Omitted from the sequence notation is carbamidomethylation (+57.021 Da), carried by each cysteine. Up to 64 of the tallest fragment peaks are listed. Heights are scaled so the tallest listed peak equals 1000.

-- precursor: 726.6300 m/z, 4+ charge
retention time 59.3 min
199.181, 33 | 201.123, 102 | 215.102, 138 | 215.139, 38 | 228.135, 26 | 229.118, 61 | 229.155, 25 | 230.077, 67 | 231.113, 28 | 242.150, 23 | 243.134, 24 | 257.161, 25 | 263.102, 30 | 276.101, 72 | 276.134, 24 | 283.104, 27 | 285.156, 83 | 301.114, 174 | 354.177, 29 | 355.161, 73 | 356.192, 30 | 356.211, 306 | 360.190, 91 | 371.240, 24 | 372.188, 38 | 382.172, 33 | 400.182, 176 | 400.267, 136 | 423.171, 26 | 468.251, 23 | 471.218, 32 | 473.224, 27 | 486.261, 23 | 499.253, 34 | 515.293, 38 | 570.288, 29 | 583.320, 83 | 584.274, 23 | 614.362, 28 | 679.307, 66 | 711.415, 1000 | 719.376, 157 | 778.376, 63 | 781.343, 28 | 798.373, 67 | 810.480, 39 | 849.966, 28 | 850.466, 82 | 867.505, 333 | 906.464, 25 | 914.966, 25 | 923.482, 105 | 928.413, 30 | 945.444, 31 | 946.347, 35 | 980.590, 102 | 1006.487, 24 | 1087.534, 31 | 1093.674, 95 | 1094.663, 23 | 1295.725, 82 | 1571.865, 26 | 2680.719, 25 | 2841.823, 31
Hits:
1) VDGGAVANNFLM(+15.99)QFQSDILGVPVDRPK	high
Modifications: oxidation on M12
Precursor mass error: +9.0 ppm
Explained intensity: 74%
Backbone bonds with an ion: 17 of 26
From protein: Glycerol kinase (glpK, F4LVR2)
Location: 406-432
Organism: Tepidanaerobacter acetatoxydans
Observed mass: 2902.491 Da
Order taken from the database: V1-D2, G3-A5, Q13-Q15, S16-D17, R25-K27
Annotation: 711.42 (y_6), 867.51 (y_8), 356.21 (y_6 2+), 400.18 (b_5), 301.11 (internal DGGA), 215.10 (b_2), 400.27 (y_3), 923.48 (y_16 2+), 980.59 (y_9), 201.12 (internal DI-CO), 1093.67 (y_10), 285.16 (internal VAN), 1295.73 (y_12), 276.10 (internal M(+15.99)Q), 230.08 (internal DGG), 798.37 (b_9), 229.12 (internal DI), 810.48 (y_7), 515.29 (y_4), 372.19 (a_5), 499.25 (b_6), 382.17 (b_5-H2O), 945.44 (b_10), 928.41 (b_10-NH3), 356.19 (internal AVAN), 570.29 (b_7), 614.36 (y_5), 781.34 (b_9-NH3), 849.97 (y_15 2+), 423.17 (internal M(+15.99)QF), 228.14 (internal GAV), 914.97 (y_16-NH3 2+), 276.13 (internal QF), 242.15 (internal AVA)

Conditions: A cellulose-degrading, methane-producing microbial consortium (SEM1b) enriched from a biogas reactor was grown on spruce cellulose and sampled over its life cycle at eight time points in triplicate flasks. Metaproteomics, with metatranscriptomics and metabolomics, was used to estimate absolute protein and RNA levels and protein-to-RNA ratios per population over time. Recorded for this sample: organism: SEM1b microbial consortium (Ruminiclostridium thermocellum, Coprothermobacter proteolyticus, Methanothermobacter thermautotrophicus and others); material: cells from culture; medium: spruce cellulose medium; time: 38 h. The digestion used trypsin. How were the spectra acquired? On Q Exactive, using HCD.